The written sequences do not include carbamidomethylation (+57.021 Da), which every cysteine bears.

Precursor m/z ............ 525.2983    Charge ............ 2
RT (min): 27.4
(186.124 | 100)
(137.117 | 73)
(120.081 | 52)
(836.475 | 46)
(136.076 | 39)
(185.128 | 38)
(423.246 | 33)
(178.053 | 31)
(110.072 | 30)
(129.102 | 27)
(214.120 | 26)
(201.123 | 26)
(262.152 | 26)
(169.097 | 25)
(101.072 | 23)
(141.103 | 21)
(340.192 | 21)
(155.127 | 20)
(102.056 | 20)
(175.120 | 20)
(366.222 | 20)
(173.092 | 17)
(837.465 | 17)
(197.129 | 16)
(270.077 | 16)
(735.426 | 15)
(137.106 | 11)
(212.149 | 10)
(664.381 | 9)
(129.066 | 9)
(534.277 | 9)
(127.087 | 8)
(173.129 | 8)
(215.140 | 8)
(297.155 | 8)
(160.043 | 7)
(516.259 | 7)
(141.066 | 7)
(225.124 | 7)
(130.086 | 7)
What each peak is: immonium Q = 101.072; y_1-H2O+ = 137.117; y_1+ = 155.127; a_2+ = 186.124; y_2+ = 212.149; b_2+ = 214.120; b_3-H2O+ = 297.155; y_4+ = 366.222; y_5+ = 423.246; y_6-NH3+ = 534.277; y_7+ = 664.381; y_8+ = 735.426; y_9+ = 836.475
Peptide: NVTAIQGPGGK[+8.0142], 0.99
Mods: a heavy SILAC label on K11; Chemical formula: C38[13C]6H76N12[15N]2O15; Monoisotopic mass: 1048.5757 Da; Share of listed intensity explained: 43%; Backbone bonds with an ion: 7 of 10; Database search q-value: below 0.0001

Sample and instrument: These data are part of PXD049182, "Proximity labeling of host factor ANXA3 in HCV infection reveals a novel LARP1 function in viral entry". Experimental condition: organism: Homo sapiens; hepatitis C virus; strain: Huh7.5; material: cell lysate streptavidin pull-down; extract: biotinylated proteins, streptavidin enrichment, in-gel trypsin digest. The peptides come from proteins digested with trypsin. For these measurements the instrument was Q Exactive and fragmentation was done by HCD.